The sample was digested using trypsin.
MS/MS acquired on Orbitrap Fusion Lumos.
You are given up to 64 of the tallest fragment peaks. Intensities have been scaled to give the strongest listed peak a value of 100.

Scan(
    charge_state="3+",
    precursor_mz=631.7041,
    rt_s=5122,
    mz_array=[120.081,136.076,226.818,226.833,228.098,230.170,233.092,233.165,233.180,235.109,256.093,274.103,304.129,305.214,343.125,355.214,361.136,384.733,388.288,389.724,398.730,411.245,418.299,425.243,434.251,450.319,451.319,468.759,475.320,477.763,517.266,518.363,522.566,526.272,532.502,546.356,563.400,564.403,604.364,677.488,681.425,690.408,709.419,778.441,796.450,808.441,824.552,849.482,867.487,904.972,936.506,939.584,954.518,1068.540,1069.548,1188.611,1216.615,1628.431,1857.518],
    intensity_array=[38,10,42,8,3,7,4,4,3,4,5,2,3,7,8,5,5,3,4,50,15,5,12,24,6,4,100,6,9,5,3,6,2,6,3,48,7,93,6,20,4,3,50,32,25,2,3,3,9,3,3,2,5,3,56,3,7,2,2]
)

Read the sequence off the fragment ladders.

A precursor at m/z 631.7041 with charge 3+ means a neutral mass of 1892.090 Da.

y ions in order from the C-terminus, measured from water plus a proton (19.018):
y1 451.319: +432.301 = K(+304.21)
y2 564.403: +113.084 = L/I
y3 677.488: +113.085 = L/I
y4 824.552: +147.064 = F
y5 939.584: +115.032 = D
What is left from the last y ion to MH+: 953.51 = residues not identified by this step

b series | from N-terminus | start H+ (1.007):
b1 418.299: +417.292 = L/I with the terminal +304.21
b2 475.320: +57.021 = G
b3 546.356: +71.036 = A
b4 709.419: +163.063 = Y
b5 796.450: +87.031 = S
b6 867.487: +71.037 = A
b7 954.518: +87.031 = S
b8 1069.548: +115.030 = D
b9 1216.615: +147.067 = F
Subtract the last b ion from the whole peptide (MH+, less water): 658.47 = residues not identified by this step

The match is (+304.21)-LGAYSASDFLLK(+304.21) (calculated mass 1892.090 Da). Telling L from I takes more than these masses.

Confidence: very high
Annotation: 451.319 is y1, 564.403 is y2, 677.488 is y3, 824.552 is y4, 939.584 is y5, 418.299 is b1, 475.320 is b2, 546.356 is b3, 709.419 is b4, 796.450 is b5, 867.487 is b6, 954.518 is b7, 1069.548 is b8, 1216.615 is b9, 778.441 is b5-H2O, 849.482 is b6-H2O, 936.506 is b7-H2O, 518.363 is a3, 681.425 is a4, 235.109 is internal AY, 256.093 is internal ASD-H2O, 274.103 is internal ASD, 361.136 is internal SASD, 120.081 is immonium F, 136.076 is immonium Y, 305.214 is cleaved tag